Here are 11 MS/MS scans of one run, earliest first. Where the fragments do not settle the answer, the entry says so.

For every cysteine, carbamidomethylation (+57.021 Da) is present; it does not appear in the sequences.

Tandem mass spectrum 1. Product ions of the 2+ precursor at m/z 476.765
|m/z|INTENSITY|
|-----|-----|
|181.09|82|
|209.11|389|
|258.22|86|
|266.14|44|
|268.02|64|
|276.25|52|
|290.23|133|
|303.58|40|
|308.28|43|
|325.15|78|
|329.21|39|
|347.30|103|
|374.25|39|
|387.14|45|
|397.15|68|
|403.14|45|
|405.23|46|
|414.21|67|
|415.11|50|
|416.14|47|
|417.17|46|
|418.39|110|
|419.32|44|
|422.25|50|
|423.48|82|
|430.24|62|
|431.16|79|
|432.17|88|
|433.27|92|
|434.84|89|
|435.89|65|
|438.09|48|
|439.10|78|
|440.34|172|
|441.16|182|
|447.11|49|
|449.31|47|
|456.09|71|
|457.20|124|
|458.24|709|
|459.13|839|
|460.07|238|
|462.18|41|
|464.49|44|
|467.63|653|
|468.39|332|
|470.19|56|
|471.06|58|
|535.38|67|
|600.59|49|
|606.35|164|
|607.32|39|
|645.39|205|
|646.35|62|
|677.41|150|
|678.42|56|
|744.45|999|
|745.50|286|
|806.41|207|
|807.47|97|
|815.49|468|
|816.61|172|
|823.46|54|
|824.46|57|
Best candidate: HAVNLAAEK, 0.99
Elemental formula: C41H69N13O13
Monoisotopic mass: 951.5138 Da
Measured neutral mass: 951.515 Da
Cleavage: one end was not made by the enzyme
Assigned peaks:
- 181.09: a2
- 209.11: b2
- 266.14: y5^2+
- 276.25: y2
- 290.23: b3-H2O
- 308.28: b3
- 329.21: y3-H2O
- 347.30: y3
- 405.23: b4-NH3
- 418.39: y4
- 422.25: b4
- 467.63: precursor-H2O^2+
- 535.38: b5
- 606.35: b6
- 607.32: b6 isotope
- 645.39: y6
- 646.35: y6 isotope
- 677.41: b7
- 678.42: b7 isotope
- 744.45: y7
- 745.50: y7 isotope
- 806.41: b8
- 807.47: b8 isotope
- 815.49: y8
- 816.61: y8 isotope

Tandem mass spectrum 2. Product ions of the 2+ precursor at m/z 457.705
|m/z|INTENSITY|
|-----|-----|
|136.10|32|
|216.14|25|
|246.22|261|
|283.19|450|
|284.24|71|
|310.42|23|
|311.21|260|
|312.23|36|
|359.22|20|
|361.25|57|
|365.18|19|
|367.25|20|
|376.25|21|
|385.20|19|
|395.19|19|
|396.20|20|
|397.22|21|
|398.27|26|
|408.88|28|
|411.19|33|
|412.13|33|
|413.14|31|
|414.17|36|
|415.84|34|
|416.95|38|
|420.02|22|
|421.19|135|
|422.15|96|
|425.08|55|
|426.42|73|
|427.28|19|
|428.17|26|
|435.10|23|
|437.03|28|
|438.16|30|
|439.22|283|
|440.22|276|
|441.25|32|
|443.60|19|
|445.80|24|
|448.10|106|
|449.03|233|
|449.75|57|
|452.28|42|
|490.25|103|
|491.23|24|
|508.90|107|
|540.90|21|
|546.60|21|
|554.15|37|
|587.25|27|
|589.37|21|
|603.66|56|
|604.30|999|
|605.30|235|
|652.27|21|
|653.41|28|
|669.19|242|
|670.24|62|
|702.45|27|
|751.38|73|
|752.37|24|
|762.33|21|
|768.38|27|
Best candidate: YFNEDAR, 0.98
Elemental formula: C40H55N11O14
Monoisotopic mass: 913.3930 Da
Measured neutral mass: 913.395 Da
Cleavage: one end was not made by the enzyme
Assigned peaks:
- 246.22: y2
- 283.19: a2
- 311.21: b2
- 361.25: y3
- 397.22: a3
- 449.03: precursor-H2O^2+
- 490.25: y4
- 491.23: y4 isotope
- 554.15: b4
- 587.25: y5-NH3
- 604.30: y5
- 605.30: y5 isotope
- 652.27: b5-NH3
- 669.19: b5
- 670.24: b5 isotope
- 751.38: y6
- 752.37: y6 isotope

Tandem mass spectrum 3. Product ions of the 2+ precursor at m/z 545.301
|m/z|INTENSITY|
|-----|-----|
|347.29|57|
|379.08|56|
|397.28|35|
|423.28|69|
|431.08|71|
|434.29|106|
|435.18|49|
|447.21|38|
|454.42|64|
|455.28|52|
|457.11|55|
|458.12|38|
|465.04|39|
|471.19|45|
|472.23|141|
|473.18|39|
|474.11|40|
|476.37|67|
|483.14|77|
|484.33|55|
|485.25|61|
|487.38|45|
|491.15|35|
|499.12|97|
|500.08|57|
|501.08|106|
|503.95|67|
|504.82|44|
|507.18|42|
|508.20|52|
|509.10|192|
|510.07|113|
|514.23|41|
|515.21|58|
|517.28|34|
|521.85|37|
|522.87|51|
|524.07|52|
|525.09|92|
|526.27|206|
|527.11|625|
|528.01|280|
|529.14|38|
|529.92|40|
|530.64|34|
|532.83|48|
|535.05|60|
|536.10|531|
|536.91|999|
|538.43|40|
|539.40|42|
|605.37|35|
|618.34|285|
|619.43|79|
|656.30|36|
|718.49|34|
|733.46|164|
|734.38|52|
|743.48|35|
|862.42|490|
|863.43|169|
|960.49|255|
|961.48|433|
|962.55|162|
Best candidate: KNQIEELSK with an M+1 precursor, 0.45 or KN[+0.9840]QIEELSK, 0.25 or none of these, 0.30
The extra dalton could be deamidation or an isotope peak.
Measured neutral mass: 1088.587 Da (M+1 peak)
Assigned peaks (first sequence):
- 347.29: y3
- 476.37: y4
- 536.10: precursor-H2O^2+
- 605.37: y5
- 718.49: y6
- 960.49: y8

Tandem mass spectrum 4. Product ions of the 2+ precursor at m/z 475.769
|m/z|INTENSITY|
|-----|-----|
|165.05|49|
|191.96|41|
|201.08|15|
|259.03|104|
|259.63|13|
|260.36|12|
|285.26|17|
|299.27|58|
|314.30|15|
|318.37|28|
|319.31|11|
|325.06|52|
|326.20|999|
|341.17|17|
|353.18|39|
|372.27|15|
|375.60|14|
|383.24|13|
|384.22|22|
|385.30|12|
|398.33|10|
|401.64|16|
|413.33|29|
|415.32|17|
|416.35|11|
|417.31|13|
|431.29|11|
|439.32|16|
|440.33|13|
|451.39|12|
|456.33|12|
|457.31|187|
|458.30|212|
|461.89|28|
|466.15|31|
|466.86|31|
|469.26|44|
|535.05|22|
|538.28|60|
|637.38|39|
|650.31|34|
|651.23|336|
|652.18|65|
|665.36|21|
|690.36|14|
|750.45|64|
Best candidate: AELVSYIR, 0.80 or none of these, 0.20
Measured neutral mass: 949.523 Da
Assigned peaks:
- 413.33: b4
- 466.86: precursor-H2O^2+
- 538.28: y4
- 637.38: y5
- 750.45: y6

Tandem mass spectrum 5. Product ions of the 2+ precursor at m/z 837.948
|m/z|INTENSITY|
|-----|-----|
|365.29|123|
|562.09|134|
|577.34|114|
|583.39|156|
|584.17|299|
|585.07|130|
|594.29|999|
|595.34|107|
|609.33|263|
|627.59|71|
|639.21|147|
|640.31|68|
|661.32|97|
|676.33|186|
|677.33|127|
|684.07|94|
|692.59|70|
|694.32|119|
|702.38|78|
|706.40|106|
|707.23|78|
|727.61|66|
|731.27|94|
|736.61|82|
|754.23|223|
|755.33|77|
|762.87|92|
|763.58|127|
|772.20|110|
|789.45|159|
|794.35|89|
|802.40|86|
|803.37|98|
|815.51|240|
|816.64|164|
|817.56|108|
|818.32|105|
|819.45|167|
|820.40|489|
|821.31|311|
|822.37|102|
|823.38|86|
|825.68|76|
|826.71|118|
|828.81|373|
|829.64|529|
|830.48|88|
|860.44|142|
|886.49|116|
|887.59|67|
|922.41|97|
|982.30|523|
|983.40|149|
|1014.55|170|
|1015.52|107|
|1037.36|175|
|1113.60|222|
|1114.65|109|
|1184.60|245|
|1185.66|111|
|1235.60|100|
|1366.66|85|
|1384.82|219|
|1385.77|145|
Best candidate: ITTKEEIAQVASISAN, 0.99
Elemental formula: C71H123N19O27
Monoisotopic mass: 1673.8836 Da
Measured neutral mass: 1673.881 Da
Cleavage: one end was not made by the enzyme
Assigned peaks:
- 661.32: y7
- 702.38: b6
- 789.45: y8
- 815.51: b7
- 816.64: b7 isotope
- 828.81: precursor-H2O^2+
- 860.44: y9
- 886.49: b8
- 887.59: b8 isotope
- 1014.55: b9
- 1015.52: b9 isotope
- 1113.60: b10
- 1114.65: b10 isotope
- 1184.60: b11
- 1185.66: b11 isotope
- 1366.66: b13-H2O
- 1384.82: b13
- 1385.77: b13 isotope

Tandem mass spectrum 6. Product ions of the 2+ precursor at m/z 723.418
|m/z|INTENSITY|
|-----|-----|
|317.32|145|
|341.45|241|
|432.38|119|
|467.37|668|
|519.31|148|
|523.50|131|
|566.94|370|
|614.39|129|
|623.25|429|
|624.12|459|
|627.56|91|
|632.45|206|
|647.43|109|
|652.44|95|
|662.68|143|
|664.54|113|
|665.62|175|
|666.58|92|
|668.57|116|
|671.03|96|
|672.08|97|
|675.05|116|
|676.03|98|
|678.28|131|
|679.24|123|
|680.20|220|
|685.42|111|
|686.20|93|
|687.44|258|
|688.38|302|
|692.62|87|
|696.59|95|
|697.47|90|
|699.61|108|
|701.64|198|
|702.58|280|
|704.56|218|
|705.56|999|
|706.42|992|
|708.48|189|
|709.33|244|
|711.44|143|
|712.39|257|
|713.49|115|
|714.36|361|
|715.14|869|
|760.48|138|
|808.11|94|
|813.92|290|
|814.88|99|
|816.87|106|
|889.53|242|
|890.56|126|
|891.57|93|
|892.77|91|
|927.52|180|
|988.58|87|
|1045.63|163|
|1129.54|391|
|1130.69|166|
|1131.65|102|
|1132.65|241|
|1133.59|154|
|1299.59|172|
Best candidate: SLLSGVEKLSN[+0.9840]AVK, 0.99
Elemental formula: C63H112N16O22
Monoisotopic mass: 1444.8137 Da
Measured neutral mass: 1444.821 Da
Assigned peaks:
- 317.32: y3
- 432.38: y4
- 519.31: y5
- 523.50: y10^2+
- 566.94: y11^2+
- 614.39: y6-H2O or y12-H2O^2+
- 623.25: y12^2+
- 632.45: y6
- 680.20: y13^2+
- 714.36: precursor-H2O^2+
- 760.48: y7
- 889.53: y8
- 890.56: y8 isotope
- 927.52: b9
- 988.58: y9
- 1045.63: y10
- 1129.54: b11
- 1130.69: b11 isotope
- 1132.65: y11
- 1133.59: y11 isotope
- 1299.59: b13

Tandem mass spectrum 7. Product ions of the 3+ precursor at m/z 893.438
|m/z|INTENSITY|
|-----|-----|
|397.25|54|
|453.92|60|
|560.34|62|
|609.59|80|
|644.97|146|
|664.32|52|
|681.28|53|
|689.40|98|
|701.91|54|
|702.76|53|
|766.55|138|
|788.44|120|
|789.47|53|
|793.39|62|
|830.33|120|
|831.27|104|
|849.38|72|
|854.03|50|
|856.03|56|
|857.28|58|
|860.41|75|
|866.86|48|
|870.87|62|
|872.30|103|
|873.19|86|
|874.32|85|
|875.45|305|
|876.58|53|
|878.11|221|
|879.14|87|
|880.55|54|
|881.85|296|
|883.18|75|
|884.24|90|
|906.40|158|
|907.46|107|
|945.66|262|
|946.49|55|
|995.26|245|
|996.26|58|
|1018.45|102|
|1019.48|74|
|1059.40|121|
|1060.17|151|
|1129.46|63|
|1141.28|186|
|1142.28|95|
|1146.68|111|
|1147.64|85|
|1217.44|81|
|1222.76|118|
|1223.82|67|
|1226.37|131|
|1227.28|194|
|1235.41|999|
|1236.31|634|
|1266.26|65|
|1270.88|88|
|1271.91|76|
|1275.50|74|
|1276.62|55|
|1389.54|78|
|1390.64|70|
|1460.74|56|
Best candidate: HAPSRDEIPTLANEQMVVEYYSK with an M+1 precursor, 0.99
Elemental formula: C117H181N31O39S
Monoisotopic mass: 2676.2854 Da
Measured neutral mass: 2677.292 Da (M+1 peak)
Assigned peaks:
- 453.92: b8^2+
- 560.34: y4
- 609.59: b11^2+
- 644.97: b12^2+
- 664.32: b6
- 689.40: y5
- 701.91: b13^2+
- 766.55: b14^2+
- 788.44: y6
- 789.47: y6 isotope
- 793.39: b7
- 830.33: b15^2+
- 906.40: b8
- 907.46: b8 isotope
- 945.66: b17^2+
- 995.26: b18^2+
- 1018.45: y8
- 1019.48: y8 isotope
- 1059.40: b19^2+
- 1141.28: b20^2+
- 1146.68: y9
- 1147.64: y9 isotope
- 1217.44: b11
- 1222.76: b21^2+
- 1226.37: y21-H2O^2+
- 1235.41: y21^2+
- 1266.26: b22^2+
- 1270.88: y22^2+
- 1275.50: y10
- 1276.62: y10 isotope
- 1389.54: y11
- 1390.64: y11 isotope
- 1460.74: y12

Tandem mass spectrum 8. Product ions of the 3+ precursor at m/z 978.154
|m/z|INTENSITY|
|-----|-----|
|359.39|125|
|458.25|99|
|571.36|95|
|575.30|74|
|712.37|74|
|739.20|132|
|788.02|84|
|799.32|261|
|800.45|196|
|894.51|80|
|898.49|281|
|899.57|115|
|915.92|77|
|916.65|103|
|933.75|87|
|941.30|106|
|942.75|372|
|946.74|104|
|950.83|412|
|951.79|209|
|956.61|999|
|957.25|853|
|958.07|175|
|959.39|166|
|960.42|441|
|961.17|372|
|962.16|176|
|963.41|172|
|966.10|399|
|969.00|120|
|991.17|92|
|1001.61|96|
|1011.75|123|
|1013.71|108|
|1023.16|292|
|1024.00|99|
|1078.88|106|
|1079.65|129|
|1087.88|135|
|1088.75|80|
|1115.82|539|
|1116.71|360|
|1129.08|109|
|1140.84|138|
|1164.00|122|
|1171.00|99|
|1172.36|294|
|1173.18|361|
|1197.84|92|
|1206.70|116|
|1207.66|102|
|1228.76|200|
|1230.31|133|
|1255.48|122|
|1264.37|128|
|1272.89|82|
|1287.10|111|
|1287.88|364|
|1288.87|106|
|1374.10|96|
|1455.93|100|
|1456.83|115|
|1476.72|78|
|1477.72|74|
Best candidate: SVAFAIIGKN[+0.9840]PIEDGM[+15.9949]NFIVSHTDSPR, 0.45 or SVAFAIIGKNPIEDGM[+15.9949]N[+0.9840]FIVSHTDSPR, 0.30 or SVAFAIIGKNPIEDGM[+15.9949]NFIVSHTDSPR with an M+1 precursor, 0.10 or none of these, 0.15
Measured neutral mass: 2931.440 Da
Assigned peaks (first sequence):
- 359.39: y3
- 458.25: b5-H2O
- 571.36: b6-H2O
- 575.30: y5
- 712.37: y6
- 739.20: y13^2+
- 799.32: y7
- 898.49: y8
- 899.57: y8 isotope
- 966.10: y17^2+
- 1011.75: y9
- 1087.88: y19^2+
- 1115.82: y20^2+
- 1230.31: b23^2+
- 1287.88: b24^2+
- 1374.10: y25^2+
- 1456.83: b14
- 1476.72: y13
- 1477.72: y13 isotope

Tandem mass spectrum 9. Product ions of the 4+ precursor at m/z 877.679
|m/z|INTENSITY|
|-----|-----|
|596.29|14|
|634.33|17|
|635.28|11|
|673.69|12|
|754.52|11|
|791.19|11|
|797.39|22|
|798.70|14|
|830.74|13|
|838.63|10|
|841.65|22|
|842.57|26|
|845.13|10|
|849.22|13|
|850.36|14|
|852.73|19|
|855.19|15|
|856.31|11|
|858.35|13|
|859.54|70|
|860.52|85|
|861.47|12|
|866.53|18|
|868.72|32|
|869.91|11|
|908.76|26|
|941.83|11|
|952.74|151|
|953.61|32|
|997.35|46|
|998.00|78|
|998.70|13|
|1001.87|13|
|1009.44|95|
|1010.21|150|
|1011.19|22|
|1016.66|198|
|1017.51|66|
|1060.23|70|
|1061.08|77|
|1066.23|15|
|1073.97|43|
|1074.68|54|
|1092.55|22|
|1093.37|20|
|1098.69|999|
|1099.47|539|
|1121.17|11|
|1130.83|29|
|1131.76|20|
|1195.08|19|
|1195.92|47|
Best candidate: TIDMGPAVISMHSPMEITSKFDLYNAYLAYK with an M+1 precursor, 0.60 or TIDMGPAVISMHSPMEITSKFDLYN[+0.9840]AYLAYK, 0.10 or none of these, 0.30
The extra dalton could be deamidation or an isotope peak.
Measured neutral mass: 3506.687 Da (M+1 peak)
Assigned peaks (first sequence):
- 842.57: y7
- 997.35: y26^3+
- 1010.21: y27-H2O^3+
- 1016.66: y27^3+
- 1098.69: y29^3+ or b11-H2O

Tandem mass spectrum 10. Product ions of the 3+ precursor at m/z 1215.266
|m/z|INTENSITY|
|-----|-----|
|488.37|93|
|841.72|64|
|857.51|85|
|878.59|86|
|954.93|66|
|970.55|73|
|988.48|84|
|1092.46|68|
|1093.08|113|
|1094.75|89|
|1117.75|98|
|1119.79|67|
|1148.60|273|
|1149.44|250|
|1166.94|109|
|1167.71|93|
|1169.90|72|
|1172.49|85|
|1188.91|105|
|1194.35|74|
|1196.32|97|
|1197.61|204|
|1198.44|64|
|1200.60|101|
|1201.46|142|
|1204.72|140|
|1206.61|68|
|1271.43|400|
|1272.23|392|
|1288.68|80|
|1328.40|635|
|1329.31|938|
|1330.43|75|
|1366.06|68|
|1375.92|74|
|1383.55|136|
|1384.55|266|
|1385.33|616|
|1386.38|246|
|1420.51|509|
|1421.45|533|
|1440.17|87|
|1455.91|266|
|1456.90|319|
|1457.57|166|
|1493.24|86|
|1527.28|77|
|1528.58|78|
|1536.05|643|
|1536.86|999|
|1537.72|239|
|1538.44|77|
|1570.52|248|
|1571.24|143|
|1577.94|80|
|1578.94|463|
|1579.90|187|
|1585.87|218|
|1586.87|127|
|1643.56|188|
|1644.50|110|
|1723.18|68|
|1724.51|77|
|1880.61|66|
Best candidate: SISADVCAAINPLFSSVHDEQNAPQ[+0.9840]LGYGIPIMK, 0.50 or SISADVCAAINPLFSSVHDEQN[+0.9840]APQLGYGIPIMK, 0.20 or SISADVCAAINPLFSSVHDEQ[+0.9840]NAPQLGYGIPIMK, 0.10 or SISADVCAAIN[+0.9840]PLFSSVHDEQNAPQLGYGIPIMK, 0.05 or none of these, 0.15
These differ only in where the modification sits.
Measured neutral mass: 3642.776 Da
Assigned peaks (first sequence):
- 488.37: y4
- 857.51: b9-H2O
- 878.59: y8
- 970.55: b10-H2O
- 988.48: b10
- 1093.08: y20^2+
- 1119.79: y31^3+
- 1148.60: y32^3+
- 1166.94: y21^2+
- 1200.60: y11-NH3
- 1271.43: y23^2+
- 1288.68: y12
- 1328.40: y24^2+
- 1383.55: b26^2+
- 1385.33: y25^2+
- 1420.51: y26^2+
- 1527.28: y28-H2O^2+
- 1536.05: y28^2+
- 1578.94: b30^2+
- 1585.87: y29^2+
- 1643.56: y30^2+

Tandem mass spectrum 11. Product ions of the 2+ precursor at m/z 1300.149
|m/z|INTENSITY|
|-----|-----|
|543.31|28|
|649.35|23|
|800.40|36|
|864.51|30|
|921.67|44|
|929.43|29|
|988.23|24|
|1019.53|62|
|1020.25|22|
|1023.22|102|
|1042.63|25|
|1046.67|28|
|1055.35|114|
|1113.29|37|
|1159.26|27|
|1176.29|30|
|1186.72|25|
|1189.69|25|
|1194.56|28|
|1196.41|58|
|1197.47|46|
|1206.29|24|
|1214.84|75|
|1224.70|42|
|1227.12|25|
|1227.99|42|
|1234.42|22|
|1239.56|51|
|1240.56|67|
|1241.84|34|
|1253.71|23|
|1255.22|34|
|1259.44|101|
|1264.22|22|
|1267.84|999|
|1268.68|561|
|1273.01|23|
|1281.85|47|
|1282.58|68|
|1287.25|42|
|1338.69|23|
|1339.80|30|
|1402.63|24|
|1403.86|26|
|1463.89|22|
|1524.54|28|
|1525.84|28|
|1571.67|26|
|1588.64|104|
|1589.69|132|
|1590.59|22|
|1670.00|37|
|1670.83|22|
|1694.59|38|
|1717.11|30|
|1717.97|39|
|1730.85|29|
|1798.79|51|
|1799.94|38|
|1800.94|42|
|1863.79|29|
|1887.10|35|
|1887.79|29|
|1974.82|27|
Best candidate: GLGFDASSFKWVN[+0.9840]M[+15.9949]IESGIIDPAK, 0.75 or GLGFDASSFKWVNM[+15.9949]IESGIIDPAK with an M+1 precursor, 0.10
The extra dalton could be deamidation or an isotope peak.
Measured neutral mass: 2598.283 Da
Assigned peaks (first sequence):
- 800.40: y8
- 864.51: b9-H2O
- 929.43: y9
- 1042.63: y10
- 1055.35: y19^2+
- 1113.29: y20^2+
- 1186.72: y21^2+
- 1189.69: y11
- 1196.41: b11
- 1197.47: b11 isotope
- 1403.86: y13
- 1571.67: y14-H2O
- 1589.69: y14
- 1590.59: y14 isotope
- 1717.97: y15

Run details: This sample is of Borreliella burgdorferi origin. Cell lysate separated on 10-40% glycerol gradient into 20 fractions; filter-aided SDS/urea digestion with trypsin, C18 desalting; nanoAcquity BEH C18 nanoLC, LTQ Orbitrap Velos, top-10 data-dependent CID, label-free. Sample details: run type: fraction series; strain: B31-5A4; material: cell lysate; medium: BSK-II medium; extract: glycerol gradient 10-40% fraction; fraction: fraction 7. The peptides result from digestion with trypsin. Setup: LTQ Orbitrap Velos, CID. Fragment tolerance: 0.5 m/z.